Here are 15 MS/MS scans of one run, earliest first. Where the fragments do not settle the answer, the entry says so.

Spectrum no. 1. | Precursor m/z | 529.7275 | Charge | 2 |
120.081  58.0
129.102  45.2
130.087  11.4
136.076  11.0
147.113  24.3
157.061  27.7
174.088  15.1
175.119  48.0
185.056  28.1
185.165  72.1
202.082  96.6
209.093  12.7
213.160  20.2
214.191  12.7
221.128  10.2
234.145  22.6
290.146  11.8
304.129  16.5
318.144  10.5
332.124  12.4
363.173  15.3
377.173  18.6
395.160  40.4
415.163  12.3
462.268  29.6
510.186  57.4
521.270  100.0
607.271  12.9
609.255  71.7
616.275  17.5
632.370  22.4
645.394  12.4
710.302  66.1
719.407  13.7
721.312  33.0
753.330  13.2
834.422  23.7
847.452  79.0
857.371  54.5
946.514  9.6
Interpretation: SNFTVDC[+58.0055]SK [probable, 90%]
Interpreted peaks: b2 = 202.082, y5 = 609.255, y6 = 710.302, imm(F) = 120.081, y4 = 510.186, y7 = 857.371, y1-H2O = 129.102, y3 = 395.160, b2-NH3 = 185.056, y1 = 147.113, y2 = 234.145, a2 = 174.088, b3-NH3 = 332.124, y1-NH3 = 130.087

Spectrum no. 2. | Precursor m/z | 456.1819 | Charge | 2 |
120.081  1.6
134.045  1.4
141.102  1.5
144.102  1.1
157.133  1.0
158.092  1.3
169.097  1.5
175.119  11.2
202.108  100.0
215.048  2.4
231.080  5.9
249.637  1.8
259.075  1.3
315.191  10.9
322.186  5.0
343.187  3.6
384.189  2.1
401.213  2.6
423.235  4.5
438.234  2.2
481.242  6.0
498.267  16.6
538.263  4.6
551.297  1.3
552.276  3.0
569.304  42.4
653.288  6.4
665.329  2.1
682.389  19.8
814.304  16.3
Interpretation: PC[+58.0055]DDFTR [probable, 90%]
Interpreted peaks: y6 = 814.304, y1 = 175.119, y5 = 653.288, a2 = 231.080, y4 = 538.263, y3 = 423.235, imm(F) = 120.081, y1-NH3 = 158.092, b2 = 259.075

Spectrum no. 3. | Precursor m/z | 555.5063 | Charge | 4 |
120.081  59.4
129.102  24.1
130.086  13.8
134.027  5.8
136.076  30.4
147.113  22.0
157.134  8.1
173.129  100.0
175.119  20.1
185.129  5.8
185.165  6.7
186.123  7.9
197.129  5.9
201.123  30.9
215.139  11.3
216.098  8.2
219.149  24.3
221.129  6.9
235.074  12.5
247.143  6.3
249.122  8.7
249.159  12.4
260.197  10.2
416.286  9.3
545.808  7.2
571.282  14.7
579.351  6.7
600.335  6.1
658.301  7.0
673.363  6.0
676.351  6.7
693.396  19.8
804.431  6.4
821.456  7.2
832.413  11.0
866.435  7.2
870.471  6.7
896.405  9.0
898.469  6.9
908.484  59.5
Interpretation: VFTC[+58.0055]SVM[+15.9949]HEALHNHYTQK [unlikely, 25%]; or something else [likely, 75%]
Interpreted peaks: imm(F) = 120.081, imm(Y) = 136.076, a2 = 219.149, y1-H2O = 129.102, y1 = 147.113, y1-NH3 = 130.086, y16+++ = 658.301, y5 = 676.351, b2 = 247.143

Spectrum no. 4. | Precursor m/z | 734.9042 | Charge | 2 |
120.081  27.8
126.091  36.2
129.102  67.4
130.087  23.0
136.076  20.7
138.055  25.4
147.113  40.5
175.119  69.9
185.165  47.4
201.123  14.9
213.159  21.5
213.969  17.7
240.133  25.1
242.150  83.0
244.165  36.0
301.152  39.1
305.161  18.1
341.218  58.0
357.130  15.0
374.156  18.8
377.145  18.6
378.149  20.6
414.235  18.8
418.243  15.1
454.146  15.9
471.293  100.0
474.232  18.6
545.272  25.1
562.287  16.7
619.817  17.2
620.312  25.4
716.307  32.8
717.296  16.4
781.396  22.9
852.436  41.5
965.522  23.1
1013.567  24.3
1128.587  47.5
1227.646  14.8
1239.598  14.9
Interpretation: VIQYLAHVASSH(ox)K [likely, 70%]; or something else [unlikely, 30%]
Interpreted peaks: y1-H2O = 129.102, b3 = 341.218, y10 = 1128.587, a2 = 185.165, y8 = 852.436, y1 = 147.113, y11-NH3++ = 620.312, y5 = 545.272, y9 = 965.522, y1-NH3 = 130.087, y7 = 781.396, b2 = 213.159, imm(Y) = 136.076, y4 = 474.232, y11-H2O++ = 619.817, y11-NH3 = 1239.598

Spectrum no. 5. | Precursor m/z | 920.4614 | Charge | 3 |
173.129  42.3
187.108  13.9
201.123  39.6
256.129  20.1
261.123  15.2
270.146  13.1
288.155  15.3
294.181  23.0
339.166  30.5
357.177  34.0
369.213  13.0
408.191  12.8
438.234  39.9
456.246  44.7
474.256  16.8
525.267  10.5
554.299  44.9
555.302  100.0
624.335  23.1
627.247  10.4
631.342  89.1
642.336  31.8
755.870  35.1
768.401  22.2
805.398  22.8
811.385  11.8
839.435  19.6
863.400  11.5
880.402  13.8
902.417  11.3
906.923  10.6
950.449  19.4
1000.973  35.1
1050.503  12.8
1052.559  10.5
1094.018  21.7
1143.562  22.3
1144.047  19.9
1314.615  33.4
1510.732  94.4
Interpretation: SLSSVVSVTSSSQPVTC[+58.0055]NVAHPATNTK [probable, 90%]
Interpreted peaks: y14 = 1510.732, y6 = 631.342, b5-H2O = 456.246, a2 = 173.129, b2 = 201.123, y14++ = 755.870, y19++ = 1000.973, b4-H2O = 357.177, y12 = 1314.615, b7-H2O = 642.336, y22++ = 1143.562, y7 = 768.401, y21++ = 1094.018, y8 = 839.435, y18++ = 950.449, b5 = 474.256, b3 = 288.155, internal SV = 187.108, b3-H2O = 270.146, y20++ = 1050.503, y15-NH3++ = 811.385, y17++ = 906.923, y10 = 1052.559

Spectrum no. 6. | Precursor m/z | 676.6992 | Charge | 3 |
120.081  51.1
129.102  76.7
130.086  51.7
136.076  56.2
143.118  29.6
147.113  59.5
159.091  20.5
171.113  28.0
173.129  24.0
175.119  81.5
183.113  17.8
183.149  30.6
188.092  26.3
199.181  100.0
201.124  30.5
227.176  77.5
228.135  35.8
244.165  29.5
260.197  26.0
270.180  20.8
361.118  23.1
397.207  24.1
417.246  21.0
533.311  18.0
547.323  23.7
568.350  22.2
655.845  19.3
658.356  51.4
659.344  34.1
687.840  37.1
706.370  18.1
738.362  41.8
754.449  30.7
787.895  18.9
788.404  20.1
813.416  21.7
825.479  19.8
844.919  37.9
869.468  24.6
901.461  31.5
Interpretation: LLLNVTPTVRPDADQM(ox)TK [unlikely, 35%]; or something else [likely, 65%]
Interpreted peaks: a2 = 199.181, b2 = 227.176, y1-H2O = 129.102, y1 = 147.113, y1-NH3 = 130.086, y13++ = 738.362, y15++ = 844.919, y12++ = 687.840, y16++ = 901.461, y14++ isotope = 788.404, y14++ = 787.895

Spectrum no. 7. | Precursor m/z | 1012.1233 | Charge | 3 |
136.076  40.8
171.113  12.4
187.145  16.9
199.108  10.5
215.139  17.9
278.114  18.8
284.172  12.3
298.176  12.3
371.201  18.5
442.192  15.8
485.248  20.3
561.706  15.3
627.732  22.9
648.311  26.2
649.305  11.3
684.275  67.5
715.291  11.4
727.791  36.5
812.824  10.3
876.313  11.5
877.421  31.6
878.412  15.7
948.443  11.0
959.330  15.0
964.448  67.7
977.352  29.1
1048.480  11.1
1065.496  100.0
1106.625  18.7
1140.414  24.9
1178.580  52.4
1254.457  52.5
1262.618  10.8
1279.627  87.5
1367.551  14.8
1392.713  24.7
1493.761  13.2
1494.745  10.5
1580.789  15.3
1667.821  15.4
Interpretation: TPQN[+0.9840]SADC[+58.0055]TYNLSSTLTLTSTQYNSHK [likely, 65%]; or TPQ[+0.9840]NSADC[+58.0055]TYNLSSTLTLTSTQYNSHK [unlikely, 15%]; or PTQN[+0.9840]SADC[+58.0055]TYNLSSTLTLTSTQYNSHK [unlikely, 10%]
Interpreted peaks (best match): y9 = 1065.496, y11 = 1279.627, y8 = 964.448, b11 = 1254.457, y10 = 1178.580, imm(Y) = 136.076, y7 = 877.421, b9 = 977.352, y5 = 648.311, b10 = 1140.414, y12 = 1392.713, y4 = 485.248, internal YN = 278.114, y3 = 371.201, internal TL = 215.139, internal TL-CO = 187.145, b4 = 442.192, y15 = 1667.821, y14 = 1580.789, b12 = 1367.551, y13 = 1493.761, a2 = 171.113, y2 = 284.172, b7 = 715.291, b2 = 199.108

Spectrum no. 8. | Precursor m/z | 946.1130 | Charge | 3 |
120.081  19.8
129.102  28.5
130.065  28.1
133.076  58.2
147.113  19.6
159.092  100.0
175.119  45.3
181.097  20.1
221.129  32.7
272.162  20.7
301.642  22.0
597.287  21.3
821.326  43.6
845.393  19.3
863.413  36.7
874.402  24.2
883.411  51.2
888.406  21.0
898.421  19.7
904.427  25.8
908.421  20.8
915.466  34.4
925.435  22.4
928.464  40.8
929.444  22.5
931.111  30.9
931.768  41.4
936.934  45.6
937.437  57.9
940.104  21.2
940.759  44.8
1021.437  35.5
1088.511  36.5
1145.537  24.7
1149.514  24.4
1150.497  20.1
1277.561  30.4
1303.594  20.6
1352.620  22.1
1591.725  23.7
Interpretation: TFPTVNPSTGEVIC[+58.0055]QVAEGNKEDVDK as its M+1 isotope [unlikely, 30%]; or TFPTVN[+0.9840]PSTGEVIC[+58.0055]QVAEGNKEDVDK [unlikely, 10%]; or something else [possible, 60%]
Either deamidation, or the instrument picked a heavier isotope.
Interpreted peaks (best match): y17-NH3++ = 937.437, y17-H2O++ = 936.934, y20++ = 1088.511, a2 = 221.129, y1-H2O = 129.102, y8 = 904.427, y21++ = 1145.537, parent-NH3+++ = 940.104, y16-H2O++ = 908.421, imm(F) = 120.081, y1 = 147.113

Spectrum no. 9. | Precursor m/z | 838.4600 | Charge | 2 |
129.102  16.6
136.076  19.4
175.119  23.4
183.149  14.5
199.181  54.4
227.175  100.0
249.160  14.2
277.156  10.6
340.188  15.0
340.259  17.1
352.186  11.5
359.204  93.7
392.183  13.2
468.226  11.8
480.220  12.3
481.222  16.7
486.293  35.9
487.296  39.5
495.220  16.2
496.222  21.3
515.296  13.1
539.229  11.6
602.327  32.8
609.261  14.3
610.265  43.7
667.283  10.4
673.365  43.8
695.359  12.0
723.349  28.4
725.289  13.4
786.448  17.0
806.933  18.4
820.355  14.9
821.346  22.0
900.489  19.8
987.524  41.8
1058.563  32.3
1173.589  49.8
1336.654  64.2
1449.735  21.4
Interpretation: (fo)-GLIYRASTLASGVPSR [unlikely, 15%]; or GLIYRAS(fo)TLASGVPSR [unlikely, 10%]; or GLIYRAST(fo)LASGVPSR [unlikely, 10%]; or something else [likely, 65%]
The doubt is over which residue is modified.
Interpreted peaks (best match): y3 = 359.204, y7 = 673.365, y6 = 602.327, y1 = 175.119, imm(Y) = 136.076, y8 = 786.448, y5 = 515.296

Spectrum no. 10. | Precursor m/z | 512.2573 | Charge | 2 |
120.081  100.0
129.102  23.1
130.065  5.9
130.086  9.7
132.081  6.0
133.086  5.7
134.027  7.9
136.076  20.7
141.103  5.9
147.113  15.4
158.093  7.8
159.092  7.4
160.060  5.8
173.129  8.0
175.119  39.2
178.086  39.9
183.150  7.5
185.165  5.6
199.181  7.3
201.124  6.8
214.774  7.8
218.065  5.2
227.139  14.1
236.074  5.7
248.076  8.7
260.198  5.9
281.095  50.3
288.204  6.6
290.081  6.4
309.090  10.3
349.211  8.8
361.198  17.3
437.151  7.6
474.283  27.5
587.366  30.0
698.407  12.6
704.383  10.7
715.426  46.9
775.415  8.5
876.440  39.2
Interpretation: FC[+58.0055]QLLWR [probable, 90%]
Interpreted peaks: imm(F) = 120.081, a2 = 281.095, y5 = 715.426, y1 = 175.119, y6 = 876.440, y4 = 587.366, y3 = 474.283, y2 = 361.198, b2 = 309.090, y1-NH3 = 158.093, b3 = 437.151, imm(W) = 159.092, internal C[+58.0055]Q = 290.081

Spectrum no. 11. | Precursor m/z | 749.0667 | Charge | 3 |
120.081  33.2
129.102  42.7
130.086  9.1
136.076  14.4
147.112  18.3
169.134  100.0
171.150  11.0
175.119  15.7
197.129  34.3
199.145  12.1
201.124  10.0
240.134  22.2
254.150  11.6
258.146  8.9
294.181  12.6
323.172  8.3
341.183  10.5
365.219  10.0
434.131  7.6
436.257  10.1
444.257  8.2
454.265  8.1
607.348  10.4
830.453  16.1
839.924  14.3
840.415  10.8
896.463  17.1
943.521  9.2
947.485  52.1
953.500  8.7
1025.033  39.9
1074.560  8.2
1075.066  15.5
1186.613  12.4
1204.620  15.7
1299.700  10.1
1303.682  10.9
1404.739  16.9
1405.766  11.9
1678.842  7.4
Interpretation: PVGSIIC[+58.0055]ITVEKPQDIEAFK [probable, 90%]
Interpreted peaks: a2 = 169.134, y8 = 947.485, y1-H2O = 129.102, y18++ = 1025.033, b2 = 197.129, imm(F) = 120.081, internal EK-H2O = 240.134, y1 = 147.112, y15++ = 896.463, y12 = 1404.739, y10 = 1204.620, y19++ isotope = 1075.066, y14++ = 839.924, y2 = 294.181, y10-H2O = 1186.613, b3 = 254.150, y11 = 1303.682, b4 = 341.183, y5 = 607.348, b5-H2O = 436.257, y3 = 365.219, internal SI = 201.124, y1-NH3 = 130.086, internal EK = 258.146, b4-H2O = 323.172, y19++ = 1074.560, b5 = 454.265, y14 = 1678.842

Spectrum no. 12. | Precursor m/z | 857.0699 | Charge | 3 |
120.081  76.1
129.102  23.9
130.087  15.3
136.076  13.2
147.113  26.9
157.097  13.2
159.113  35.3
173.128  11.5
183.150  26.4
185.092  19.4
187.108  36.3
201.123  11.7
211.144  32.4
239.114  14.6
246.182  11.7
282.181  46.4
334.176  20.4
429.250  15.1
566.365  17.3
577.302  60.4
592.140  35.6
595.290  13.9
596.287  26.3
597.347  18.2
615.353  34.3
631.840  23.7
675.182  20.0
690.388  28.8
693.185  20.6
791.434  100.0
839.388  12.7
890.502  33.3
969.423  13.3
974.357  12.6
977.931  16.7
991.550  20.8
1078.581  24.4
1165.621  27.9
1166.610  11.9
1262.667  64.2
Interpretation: SVFPLAPC[+58.0055]C[+58.0055]GDTPSSTVTLGC[+58.0055]LVK [probable, 90%]
Interpreted peaks: y7 = 791.434, imm(F) = 120.081, y12 = 1262.667, y5 = 577.302, internal PLA = 282.181, b2 = 187.108, internal PC[+58.0055]C[+58.0055]GD = 592.140, a2 = 159.113, b6 = 615.353, y8 = 890.502, internal PL = 211.144, y6 = 690.388, y11 = 1165.621, y1 = 147.113, internal PL-CO = 183.150, y10 = 1078.581, y1-H2O = 129.102, y12++ = 631.840, y9 = 991.550, internal PC[+58.0055]C[+58.0055]GDT = 693.185, b3 = 334.176, internal PS = 185.092, b6-H2O = 597.347, y18++ = 977.931, y1-NH3 = 130.087, internal FPLA = 429.250, y18-NH3++ = 969.423, internal PS-CO = 157.097, y2 = 246.182, internal TV = 201.123, internal TV-CO = 173.128

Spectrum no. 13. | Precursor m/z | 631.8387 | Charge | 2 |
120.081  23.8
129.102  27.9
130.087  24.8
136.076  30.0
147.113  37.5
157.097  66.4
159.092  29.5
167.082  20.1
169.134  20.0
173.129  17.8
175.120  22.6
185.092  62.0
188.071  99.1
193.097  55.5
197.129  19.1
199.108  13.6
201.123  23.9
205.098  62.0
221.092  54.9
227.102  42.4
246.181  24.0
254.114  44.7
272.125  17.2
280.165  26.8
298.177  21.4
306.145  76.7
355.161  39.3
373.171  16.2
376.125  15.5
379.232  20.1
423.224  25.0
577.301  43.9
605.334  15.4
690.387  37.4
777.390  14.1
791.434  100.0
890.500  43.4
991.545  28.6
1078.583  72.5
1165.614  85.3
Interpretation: PSSTVTLGC[+58.0055]LVK [probable, 90%]
Interpreted peaks: y7 = 791.434, y11 = 1165.614, y10 = 1078.583, a2 = 157.097, b2 = 185.092, b3-H2O = 254.114, y5 = 577.301, y8 = 890.500, b4-H2O = 355.161, y1 = 147.113, y6 = 690.387, y9 = 991.545, y1-H2O = 129.102, y1-NH3 = 130.087, y2 = 246.181, internal TV = 201.123, b2-H2O = 167.082, internal TV-CO = 173.129, b3 = 272.125, b4 = 373.171

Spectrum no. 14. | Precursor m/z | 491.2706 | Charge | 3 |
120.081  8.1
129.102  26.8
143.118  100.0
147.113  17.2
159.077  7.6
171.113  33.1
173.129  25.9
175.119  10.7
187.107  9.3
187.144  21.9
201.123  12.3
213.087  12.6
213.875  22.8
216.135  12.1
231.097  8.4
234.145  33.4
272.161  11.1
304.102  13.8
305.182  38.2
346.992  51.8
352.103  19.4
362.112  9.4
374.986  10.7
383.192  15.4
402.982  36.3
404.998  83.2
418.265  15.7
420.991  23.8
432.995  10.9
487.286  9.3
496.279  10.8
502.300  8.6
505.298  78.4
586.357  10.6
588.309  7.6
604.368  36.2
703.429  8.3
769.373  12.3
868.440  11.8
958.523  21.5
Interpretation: GLETIAS(-h2o)DVVSLASK [possible, 40%]; or GLETIASD(-h2o)VVSLASK [unlikely, 35%]; or GLET(-h2o)IASDVVSLASK [unlikely, 5%]; or GLE(-h2o)TIASDVVSLASK [unlikely, 5%]
The doubt is over which residue is modified.
Interpreted peaks (best match): a2 = 143.118, y5 = 505.298, y3 = 305.182, y6 = 604.368, y2 = 234.145, b2 = 171.113, y1-H2O = 129.102, y10 = 958.523, y1 = 147.113, y4 = 418.265, b4-H2O = 383.192, internal ET-H2O = 213.087, y4-NH3++ = 201.123, b8 = 769.373, y2-H2O = 216.135, b9 = 868.440, a3 = 272.161, b5-H2O = 496.279, y6-H2O = 586.357, y5-H2O = 487.286, internal VS = 187.107, internal ET = 231.097, y7 = 703.429, internal AS = 159.077

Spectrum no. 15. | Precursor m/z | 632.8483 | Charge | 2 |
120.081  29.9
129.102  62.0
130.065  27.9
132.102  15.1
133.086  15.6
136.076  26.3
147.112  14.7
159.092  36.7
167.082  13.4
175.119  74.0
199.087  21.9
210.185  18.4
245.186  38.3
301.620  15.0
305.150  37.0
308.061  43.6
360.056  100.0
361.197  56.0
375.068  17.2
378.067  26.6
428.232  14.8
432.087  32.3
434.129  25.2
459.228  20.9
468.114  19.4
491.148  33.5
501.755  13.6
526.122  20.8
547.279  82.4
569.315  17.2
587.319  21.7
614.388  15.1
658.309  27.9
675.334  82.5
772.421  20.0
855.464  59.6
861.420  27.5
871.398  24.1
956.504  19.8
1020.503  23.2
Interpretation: (fo)-YLEKPITM(ox)LL [unlikely, 35%]; or something else [likely, 65%]
Interpreted peaks: b7-H2O = 855.464, y2 = 245.186, b2 = 305.150, imm(Y) = 136.076, b8 = 1020.503, b6 = 772.421, b8-CH4SO = 956.504, y1 = 132.102, b7-H2O++ = 428.232, b8-H2O++ = 501.755

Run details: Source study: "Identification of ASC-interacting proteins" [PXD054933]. Source species: Mus musculus. BMDMs primed with LPS (500 ng/mL, 4 h) then ATP (5 mM, 20 min); lysates immunoprecipitated with anti-ASC antibody; LC-MS/MS on Q Exactive HF. Protease: trypsin. Instrument and fragmentation method: Q Exactive HF, HCD.